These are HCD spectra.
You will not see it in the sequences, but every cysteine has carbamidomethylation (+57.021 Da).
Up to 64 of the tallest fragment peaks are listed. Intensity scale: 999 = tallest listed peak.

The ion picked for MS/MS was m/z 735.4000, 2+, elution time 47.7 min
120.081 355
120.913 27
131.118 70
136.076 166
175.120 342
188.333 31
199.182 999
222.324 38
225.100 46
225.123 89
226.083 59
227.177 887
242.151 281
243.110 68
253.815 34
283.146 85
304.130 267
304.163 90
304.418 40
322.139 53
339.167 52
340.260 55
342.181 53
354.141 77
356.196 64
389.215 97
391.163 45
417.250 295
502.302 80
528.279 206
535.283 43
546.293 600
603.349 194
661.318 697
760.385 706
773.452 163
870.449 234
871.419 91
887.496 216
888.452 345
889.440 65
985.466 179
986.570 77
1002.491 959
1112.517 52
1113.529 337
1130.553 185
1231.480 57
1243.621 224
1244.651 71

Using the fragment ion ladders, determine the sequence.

A neutral mass of 1468.785 Da follows from the precursor at m/z 735.4000 with charge 2+.

Stepping through the y ions from the C-terminus, beginning from water plus a proton (19.018):
y1 175.120: +156.102 = R
y2 304.163: +129.043 = E
y3 417.250: +113.087 = L/I
y4 546.293: +129.043 = E
y5 661.318: +115.025 = D
y6 760.385: +99.067 = V
y7 888.452: +128.067 = Q
y8 1002.491: +114.039 = N
y9 1130.553: +128.062 = Q
y10 1243.621: +113.068 = L/I
From the last y ion to the intact peptide (MH+): 226.17 = a gap consistent with L/I + L/I

Start at 1.007 (a proton) and follow the b series from the N-terminus:
b2 227.177: +226.170 = a gap consistent with L/I + L/I
b3 340.260: +113.083 = L/I

From these steps alone: <226.170>LQNQVDELER. Leu and Ile weigh the same, so both are written L.

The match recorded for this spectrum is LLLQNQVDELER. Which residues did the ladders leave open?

226.170 = LL (calculated 226.168)
Calculated mass 1468.789 Da; observed 1468.785 Da.

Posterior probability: 0.90
Fragment annotation: 175.120 is y(1), 199.182 is a(2), 227.177 is b(2), 242.151 is int LQ, 243.110 is int QN, 304.163 is y(2), 340.260 is b(3), 342.181 is int NQV, 356.196 is int LQN, 417.250 is y(3), 528.279 is y(4)-18, 546.293 is y(4), 661.318 is y(5), 760.385 is y(6), 870.449 is y(7)-18, 871.419 is y(7)-17, 888.452 is y(7), 985.466 is y(8)-17, 1002.491 is y(8), 1113.529 is y(9)-17, 1130.553 is y(9), 1243.621 is y(10)